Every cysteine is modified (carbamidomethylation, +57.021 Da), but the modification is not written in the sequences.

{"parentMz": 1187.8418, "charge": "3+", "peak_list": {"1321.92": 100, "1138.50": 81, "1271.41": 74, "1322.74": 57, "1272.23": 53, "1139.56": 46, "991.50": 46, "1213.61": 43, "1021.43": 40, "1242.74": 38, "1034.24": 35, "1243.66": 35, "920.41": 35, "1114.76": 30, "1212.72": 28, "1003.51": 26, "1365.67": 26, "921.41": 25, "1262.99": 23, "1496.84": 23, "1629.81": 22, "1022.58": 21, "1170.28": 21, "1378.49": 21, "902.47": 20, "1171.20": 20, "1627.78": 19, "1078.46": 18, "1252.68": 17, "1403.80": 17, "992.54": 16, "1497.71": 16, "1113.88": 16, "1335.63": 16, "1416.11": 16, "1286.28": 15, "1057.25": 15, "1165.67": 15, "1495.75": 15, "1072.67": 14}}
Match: MEGPTCMITGPCCPNDIDFNIFGQDGTTEVGK - 0.90
Mass error: +0.3 ppm | Intensity explained: 64% | Cleavages seen: 9 of 31 | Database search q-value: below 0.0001 | Observed mass: 3560.504 Da | Order taken from the database: M1-I8, P11-C12, P14-I17, D18-F19, N20-I21, G23-K32
Explained peaks: {"991.50": "y10", "1138.50": "y11 +F", "1365.67": "y13 +NI", "1627.78": "y15 +DF", "1034.24": "y19^2", "1113.88": "y20^2 +C", "1242.74": "y22^2 +PC", "1271.41": "y23^2 +G", "1321.92": "y24^2 +T", "920.41": "b8", "1021.43": "b9 +T", "1078.46": "b10 +G", "1335.63": "b12 +PC", "1212.72": "b21^2", "1286.28": "b22^2 +F", "1495.75": "y14-NH3", "1003.51": "b9-H2O", "902.47": "b16-H2O^2 or b8-H2O", "1378.49": "b24^2 or y25^2", "921.41": "b8 isotope", "992.54": "y10 isotope", "1022.58": "b9 isotope", "1139.56": "y11 isotope"}

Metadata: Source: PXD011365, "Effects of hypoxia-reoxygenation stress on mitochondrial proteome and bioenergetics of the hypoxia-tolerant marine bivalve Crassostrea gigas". The sample was sourced from Magallana gigas. Experimental condition: material: gill mitochondria; extract: phosphoprotein-enriched mitochondrial proteins. Digest: trypsin. Expect fragment mass errors of up to 0.5 m/z.